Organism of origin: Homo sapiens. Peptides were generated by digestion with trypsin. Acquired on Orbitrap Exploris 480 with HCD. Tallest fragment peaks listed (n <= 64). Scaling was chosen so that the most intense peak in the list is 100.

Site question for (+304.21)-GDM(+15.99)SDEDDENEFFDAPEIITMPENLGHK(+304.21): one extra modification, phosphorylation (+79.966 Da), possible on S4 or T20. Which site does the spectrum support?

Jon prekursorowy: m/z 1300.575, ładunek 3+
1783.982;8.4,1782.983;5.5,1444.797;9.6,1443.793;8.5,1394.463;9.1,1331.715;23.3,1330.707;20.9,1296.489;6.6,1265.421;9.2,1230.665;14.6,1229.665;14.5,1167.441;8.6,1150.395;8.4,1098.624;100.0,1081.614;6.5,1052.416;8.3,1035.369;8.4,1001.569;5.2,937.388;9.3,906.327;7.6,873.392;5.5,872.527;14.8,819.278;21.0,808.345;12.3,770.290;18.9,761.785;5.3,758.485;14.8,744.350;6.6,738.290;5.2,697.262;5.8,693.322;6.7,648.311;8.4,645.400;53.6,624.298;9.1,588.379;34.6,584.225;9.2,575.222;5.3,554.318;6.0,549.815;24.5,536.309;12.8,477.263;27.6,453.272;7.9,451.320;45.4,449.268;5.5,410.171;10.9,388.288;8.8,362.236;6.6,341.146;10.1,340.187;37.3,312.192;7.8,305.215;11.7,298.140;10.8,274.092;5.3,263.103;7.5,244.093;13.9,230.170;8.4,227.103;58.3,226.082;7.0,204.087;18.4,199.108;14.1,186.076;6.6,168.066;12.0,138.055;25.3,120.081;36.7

The modification must be on S4, not on T20, to fit b8 at 1265.421, y9 at 1330.707 and b9 at 1394.463. (+304.21)-GDM(+15.99)S(+79.97)DEDDENEFFDAPEIITMPENLGHK(+304.21), with S4 as the site.

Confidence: confident, 99%
Peak assignments: 1098.624 [y7] | 227.103 [int(PE)] | 645.400 [y3] | 451.320 [y1] | 340.187 [int(PEI)] | 120.081 [immonium F] | 588.379 [y2] | 477.263 [b2] | 549.815 [y7++] | 1331.715 [y9 M+1] | 1330.707 [y9] | 872.527 [y5] | 758.485 [y4] | 1230.665 [y8 M+1] | 1229.665 [y8] | 199.108 [int(PE-CO)] | 244.093 [int(EN)] | 808.345 [b5-H3PO4] | 305.215 [whole tag] | 410.171 [int(FFD)] | 298.140 [int(APE)] | 341.146 [int(PEN)] | 1444.797 [y10 M+1] | 937.388 [b6-H3PO4] | 1265.421 [b8] | 1394.463 [b9] | 624.298 [b3] | 1167.441 [b8-H3PO4] | 1443.793 [y10] | 1150.395 [b7] | 1035.369 [b6] | 648.311 [int(PENLGH)] | 1783.982 [y13 M+1] | 1052.416 [b7-H3PO4] | 453.272 [int(PEII)] | 906.327 [b5] | 263.103 [int(FD)] | 226.082 [int(EN-H2O)] | 693.322 [b4-H3PO4] | 1296.489 [b9-H3PO4] | 362.236 [b1] | 554.318 [int(PEIIT)] | 1782.983 [y13] | 449.268 [a2] | 1001.569 [y6]